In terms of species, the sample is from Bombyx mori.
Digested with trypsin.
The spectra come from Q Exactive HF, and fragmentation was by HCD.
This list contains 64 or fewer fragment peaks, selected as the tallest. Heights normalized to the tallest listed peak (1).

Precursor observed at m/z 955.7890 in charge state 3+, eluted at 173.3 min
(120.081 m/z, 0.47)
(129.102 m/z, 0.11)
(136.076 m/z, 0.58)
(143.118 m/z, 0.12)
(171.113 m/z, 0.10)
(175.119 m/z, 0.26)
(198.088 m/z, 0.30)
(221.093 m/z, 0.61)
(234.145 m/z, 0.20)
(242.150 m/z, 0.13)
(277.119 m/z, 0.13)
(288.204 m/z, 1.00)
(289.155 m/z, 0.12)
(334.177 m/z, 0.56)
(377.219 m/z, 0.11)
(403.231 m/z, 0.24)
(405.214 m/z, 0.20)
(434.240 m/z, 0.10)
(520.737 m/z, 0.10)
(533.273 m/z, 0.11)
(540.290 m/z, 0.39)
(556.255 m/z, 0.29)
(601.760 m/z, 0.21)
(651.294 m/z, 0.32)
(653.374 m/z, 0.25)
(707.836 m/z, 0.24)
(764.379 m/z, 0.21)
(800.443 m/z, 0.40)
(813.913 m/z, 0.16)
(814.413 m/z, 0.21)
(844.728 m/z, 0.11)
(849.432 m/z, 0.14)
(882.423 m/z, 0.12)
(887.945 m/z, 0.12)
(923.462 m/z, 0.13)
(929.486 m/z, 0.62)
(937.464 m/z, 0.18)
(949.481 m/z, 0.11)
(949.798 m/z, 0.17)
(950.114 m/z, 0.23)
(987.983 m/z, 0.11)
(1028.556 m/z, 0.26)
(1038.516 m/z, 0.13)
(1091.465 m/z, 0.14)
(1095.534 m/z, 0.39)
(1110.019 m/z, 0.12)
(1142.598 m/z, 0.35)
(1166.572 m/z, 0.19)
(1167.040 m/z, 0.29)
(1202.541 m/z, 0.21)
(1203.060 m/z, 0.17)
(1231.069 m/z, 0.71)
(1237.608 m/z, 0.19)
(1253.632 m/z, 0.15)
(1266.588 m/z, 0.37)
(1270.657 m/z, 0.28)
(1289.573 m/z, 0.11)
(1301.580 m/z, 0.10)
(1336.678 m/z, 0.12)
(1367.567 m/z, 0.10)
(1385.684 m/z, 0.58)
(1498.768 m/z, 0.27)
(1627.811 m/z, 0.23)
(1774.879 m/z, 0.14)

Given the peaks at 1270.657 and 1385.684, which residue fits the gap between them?
A gap of 115.027 fits aspartate (D), residue mass 115.027.

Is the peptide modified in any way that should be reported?
No reportable modification.

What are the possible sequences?
YGLAGANDEEAFEIDQNVEFLHDIR (confident, 99%)

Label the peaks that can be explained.
175.119 -> y(1) | 288.204 -> y(2) | 403.231 -> y(3) | 540.290 -> y(4) | 653.374 -> y(5) | 800.443 -> y(6) | 929.486 -> y(7) | 1028.556 -> y(8) | 1142.598 -> y(9) | 1270.657 -> y(10) | 1385.684 -> y(11) | 1498.768 -> y(12) | 1627.811 -> y(13) | 814.413 -> y(13)^2 | 1774.879 -> y(14) | 887.945 -> y(14)^2 | 923.462 -> y(15)^2 | 987.983 -> y(16)^2 | 1110.019 -> y(18)^2 | 1167.040 -> y(19)^2 | 1231.069 -> y(21)^2 | 1266.588 -> y(22)^2 | 844.728 -> y(22)^3 | 882.423 -> y(23)^3 | 221.093 -> b(2) | 334.177 -> b(3) | 405.214 -> b(4) | 533.273 -> b(6) | 1091.465 -> b(11) | 1367.567 -> b(13) | 1289.573 -> b(23)^2 | 1253.632 -> y(10)-NH3 | 377.219 -> a(4) | 950.114 -> precursor-NH3^3 | 143.118 -> GL-CO internal | 171.113 -> GL internal | 242.150 -> GLA internal | 277.119 -> FE internal | 120.081 -> imm. F | 136.076 -> imm. Y